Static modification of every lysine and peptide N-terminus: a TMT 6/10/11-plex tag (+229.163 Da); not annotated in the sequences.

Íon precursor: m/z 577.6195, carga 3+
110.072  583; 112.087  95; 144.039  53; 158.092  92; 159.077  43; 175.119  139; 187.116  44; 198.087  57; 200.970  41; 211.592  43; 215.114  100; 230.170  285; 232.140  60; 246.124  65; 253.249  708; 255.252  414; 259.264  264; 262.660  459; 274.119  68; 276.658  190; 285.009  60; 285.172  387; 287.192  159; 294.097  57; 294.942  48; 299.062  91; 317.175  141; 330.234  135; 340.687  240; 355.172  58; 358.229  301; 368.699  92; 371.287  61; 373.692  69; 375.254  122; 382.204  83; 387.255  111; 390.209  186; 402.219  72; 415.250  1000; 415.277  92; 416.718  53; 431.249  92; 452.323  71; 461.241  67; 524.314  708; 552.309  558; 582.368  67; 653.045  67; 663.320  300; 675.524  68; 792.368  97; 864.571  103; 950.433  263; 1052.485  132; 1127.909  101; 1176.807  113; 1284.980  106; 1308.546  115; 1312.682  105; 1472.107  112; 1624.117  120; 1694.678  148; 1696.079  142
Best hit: GAGHQTSAESWGTGR
Reliability: 99%
Runners-up: none close
Mods: only the fixed ones
Formula: C69[13C]4H112N23[15N]O25
Theoretical neutral mass: 1729.8335 Da
Error: +1.8 ppm
Matched intensity: 54%
Bonds covered: 11 of 14
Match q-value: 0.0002
Protein: 60S ribosomal protein L4 (KIW84_063439, A0A9D4WA24)
Position in protein: 60-74
Organism: Pisum sativum
Stretches of unproven order: S7-A8, S10-W11, G12-T13
What each peak is: y1 175.119, y2 232.140, y4 390.209, y6 663.320, y7 792.368, y9 950.433, b1 287.192, b2 358.229, b3 415.250, b4 552.309, b4++ 276.658, b5++ 340.687, y1-NH3 158.092, y2-NH3 215.114, b6-H2O++ 382.204, b8-H2O++ 461.241, a2 330.234, a3 387.255, a4 524.314, int(SA) 159.077, int(SW-CO) 246.124, int(SW) 274.119, H immonium 110.072, R-NH3 immonium 112.087, intact tag 230.170

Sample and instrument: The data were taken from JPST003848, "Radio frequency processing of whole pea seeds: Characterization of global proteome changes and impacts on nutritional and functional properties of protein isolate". Sample species: Lathyrus oleraceus subsp. oleraceus. The proteins underwent trypsin digestion. For these measurements the instrument was Q Exactive.